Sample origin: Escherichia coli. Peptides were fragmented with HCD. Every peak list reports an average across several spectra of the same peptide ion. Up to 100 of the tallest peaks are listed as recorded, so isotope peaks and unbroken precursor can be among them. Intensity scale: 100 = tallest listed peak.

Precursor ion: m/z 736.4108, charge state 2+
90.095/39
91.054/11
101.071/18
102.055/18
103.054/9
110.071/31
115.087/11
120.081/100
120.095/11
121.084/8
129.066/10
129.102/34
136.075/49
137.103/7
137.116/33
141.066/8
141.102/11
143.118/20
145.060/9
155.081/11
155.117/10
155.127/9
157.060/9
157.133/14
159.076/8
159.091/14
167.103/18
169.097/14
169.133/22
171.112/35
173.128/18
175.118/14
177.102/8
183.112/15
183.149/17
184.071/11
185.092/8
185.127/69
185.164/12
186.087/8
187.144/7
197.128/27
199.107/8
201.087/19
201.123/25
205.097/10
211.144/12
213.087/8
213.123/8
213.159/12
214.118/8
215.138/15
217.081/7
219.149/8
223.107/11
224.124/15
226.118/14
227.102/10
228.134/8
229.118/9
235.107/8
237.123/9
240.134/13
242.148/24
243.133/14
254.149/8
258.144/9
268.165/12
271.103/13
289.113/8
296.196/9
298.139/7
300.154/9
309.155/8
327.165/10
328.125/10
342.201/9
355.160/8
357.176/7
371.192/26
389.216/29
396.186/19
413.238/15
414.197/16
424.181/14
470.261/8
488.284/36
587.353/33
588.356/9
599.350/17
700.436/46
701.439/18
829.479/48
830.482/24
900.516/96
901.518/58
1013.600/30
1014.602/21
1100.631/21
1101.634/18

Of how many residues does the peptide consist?
Residues: 14.

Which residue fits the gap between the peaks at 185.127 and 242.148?
The separation is 57.021, consistent with glycine (G) at residue mass 57.021.

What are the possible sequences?
LGSNSLAELVVFGR(+10) - very high, 99%

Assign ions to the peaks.
immonium E 102.055
immonium F 120.081
immonium F iso1 121.084
a2 143.118
b2 171.112
y1 185.127
b3-H2O 240.134
y2 242.148
b3 258.144
SNS-H2O internal 271.103
SNS internal 289.113
ELV internal 342.201
b4-NH3 355.160
y3 389.216
AELV internal 413.238
y4 488.284
y5 587.353
y5 iso1 588.356
y6 700.436
y6 iso1 701.439
y7 829.479
y7 iso1 830.482
y8 900.516
y8 iso1 901.518
y9 1013.600
y9 iso1 1014.602
y10 1100.631
y10 iso1 1101.634

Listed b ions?
b2 and b3.

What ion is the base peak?
m/z 120.081 is identified as immonium F, representing the immonium ion of phenylalanine.

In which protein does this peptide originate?
Fumarate reductase flavoprotein subunit (frdA, P00363), residues 392 to 405.

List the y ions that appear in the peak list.
y1, y2, y3, y4, y5, y6, y7, y8, y9 and y10.